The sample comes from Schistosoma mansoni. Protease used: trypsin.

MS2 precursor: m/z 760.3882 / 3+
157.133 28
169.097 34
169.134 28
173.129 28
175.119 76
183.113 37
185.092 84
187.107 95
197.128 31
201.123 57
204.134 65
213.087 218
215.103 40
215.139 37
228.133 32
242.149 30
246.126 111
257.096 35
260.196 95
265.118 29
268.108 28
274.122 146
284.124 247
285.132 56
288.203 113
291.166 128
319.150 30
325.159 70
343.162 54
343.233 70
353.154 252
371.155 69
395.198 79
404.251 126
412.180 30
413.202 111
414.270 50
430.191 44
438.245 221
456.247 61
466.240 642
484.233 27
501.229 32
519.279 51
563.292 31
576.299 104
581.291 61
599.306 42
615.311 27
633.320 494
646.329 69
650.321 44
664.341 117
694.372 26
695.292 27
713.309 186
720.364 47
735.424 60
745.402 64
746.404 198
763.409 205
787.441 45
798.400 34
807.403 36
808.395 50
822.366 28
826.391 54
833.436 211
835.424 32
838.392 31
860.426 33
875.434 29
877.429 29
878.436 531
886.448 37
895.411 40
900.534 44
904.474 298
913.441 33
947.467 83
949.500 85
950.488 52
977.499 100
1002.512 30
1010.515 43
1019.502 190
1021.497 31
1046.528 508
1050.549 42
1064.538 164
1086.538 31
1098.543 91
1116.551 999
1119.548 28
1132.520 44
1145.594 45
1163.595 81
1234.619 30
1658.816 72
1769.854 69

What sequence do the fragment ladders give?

Precursor record: m/z 760.3882 | charge 3+ | neutral mass 2278.143 Da.

y series | from C-terminus | start H2O + H+ (19.018):
y2 204.134: +185.116 = a gap that may be G + K (this step gives no order)
y3 291.166: +87.032 = S
y4 404.251: +113.085 = L/I
y5 519.279: +115.028 = D
y6 576.299: +57.020 = G
y7 633.320: +57.021 = G
y8 746.404: +113.084 = L/I
y9 833.436: +87.032 = S
y10 904.474: +71.038 = A
y11 1019.502: +115.028 = D
y12 1116.551: +97.049 = P
Remainder from the last y ion to MH+: 1162.60 = a gap that this step does not resolve

Start at 1.007 (a proton) and follow the b series from the N-terminus:
b? 353.154: +352.147 = a gap that this step does not resolve
b? 466.240: +113.086 = L/I
b? 563.292: +97.052 = P
b? 664.341: +101.049 = T
b? 763.409: +99.068 = V
b? 878.436: +115.027 = D
b? 977.499: +99.063 = V
b? 1064.538: +87.039 = S
b? 1163.595: +99.057 = V

Result: {352.147}LPTVDVSVPDASLGGDLS{185.116}, incomplete where a mass is shown. L = Leu or Ile.

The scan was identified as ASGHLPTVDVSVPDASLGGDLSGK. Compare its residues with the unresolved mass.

Gap 352.147 -> ASGH (352.150)
Gap 185.116 -> GK (185.116)
The peptide's calculated mass is 2278.144 Da.

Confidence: high, 99%
Ion assignments: 1116.551 y12 | 466.240 b5 | 878.436 b9 | 1046.528 b11-H2O | 633.320 y7 | 904.474 y10 | 353.154 b4 | 284.124 internal PDA | 438.245 a5 | 213.087 internal PD | 833.436 y9 | 763.409 b8 | 746.404 y8 | 1019.502 y11 | 1064.538 b11 | 291.166 y3 | 404.251 y4 | 664.341 b7 | 413.202 internal PTVD | 576.299 y6 | 977.499 b10 | 187.107 y2-NH3 | 1098.543 y12-H2O | 185.092 internal PD-CO | 1163.595 b12 | 325.159 a4 | 646.329 b7-H2O | 371.155 internal PDAS | 204.134 y2 | 745.402 b8-H2O | 201.123 internal TV | 343.162 internal LGGD | 519.279 y5 | 1145.594 b12-H2O | 599.306 y13-H2O++ | 215.103 internal VD | 183.113 internal TV-H2O | 860.426 b9-H2O | 228.133 internal LGG | 197.128 internal VP | 563.292 b6 | 169.134 internal VP-CO | 173.129 internal TV-CO | 615.311 y7-H2O